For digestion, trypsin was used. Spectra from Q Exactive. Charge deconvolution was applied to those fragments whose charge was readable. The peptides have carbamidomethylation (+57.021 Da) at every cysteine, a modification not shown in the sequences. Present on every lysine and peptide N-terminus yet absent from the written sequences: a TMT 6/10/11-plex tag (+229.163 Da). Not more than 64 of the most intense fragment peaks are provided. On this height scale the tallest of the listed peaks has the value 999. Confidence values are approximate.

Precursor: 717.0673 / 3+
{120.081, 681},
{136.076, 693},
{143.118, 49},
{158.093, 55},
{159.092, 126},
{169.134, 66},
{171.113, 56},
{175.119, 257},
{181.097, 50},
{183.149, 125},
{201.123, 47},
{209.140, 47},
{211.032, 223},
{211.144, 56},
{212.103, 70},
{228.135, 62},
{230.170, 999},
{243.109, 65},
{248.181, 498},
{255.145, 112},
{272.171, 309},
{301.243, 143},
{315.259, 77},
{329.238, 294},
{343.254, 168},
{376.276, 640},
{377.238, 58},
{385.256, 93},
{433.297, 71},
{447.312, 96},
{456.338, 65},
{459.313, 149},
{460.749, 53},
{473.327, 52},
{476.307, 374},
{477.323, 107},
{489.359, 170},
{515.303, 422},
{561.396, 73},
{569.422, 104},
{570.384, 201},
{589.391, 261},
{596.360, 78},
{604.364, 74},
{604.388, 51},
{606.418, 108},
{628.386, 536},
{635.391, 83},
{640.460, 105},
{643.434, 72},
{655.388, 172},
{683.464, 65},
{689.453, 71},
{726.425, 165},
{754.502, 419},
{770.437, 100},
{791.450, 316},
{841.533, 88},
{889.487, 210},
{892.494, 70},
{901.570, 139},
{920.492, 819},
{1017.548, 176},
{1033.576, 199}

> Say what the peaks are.
* 175.119 = y1 +R
* 272.171 = y2 +P
* 655.388 = y6
* 726.425 = y7 +A
* 889.487 = y8 +Y
* 1017.548 = y9 +Q
* 329.238 = b1 +V
* 515.303 = b3 +AD
* 628.386 = b4 +L
* 791.450 = b5 +Y
* 920.492 = b6 +E
* 1033.576 = b7 +L
* 158.093 = y1-NH3
* 255.145 = y2-NH3
* 301.243 = a1
* 892.494 = a6
* 243.109 = AGN internal
* 136.076 = immonium Y
* 230.170 = cleaved tag

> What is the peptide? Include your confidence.
1. VADLYELVQYAGNIVPR (firm)

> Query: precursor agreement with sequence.
Calculation gives m/z 717.0667, hence an error of +0.9 ppm.

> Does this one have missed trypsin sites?
Missed cleavages: none.

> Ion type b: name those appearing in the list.
b1, b3, b4, b5, b6 and b7.

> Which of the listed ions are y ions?
y1, y2, y6, y7, y8 and y9.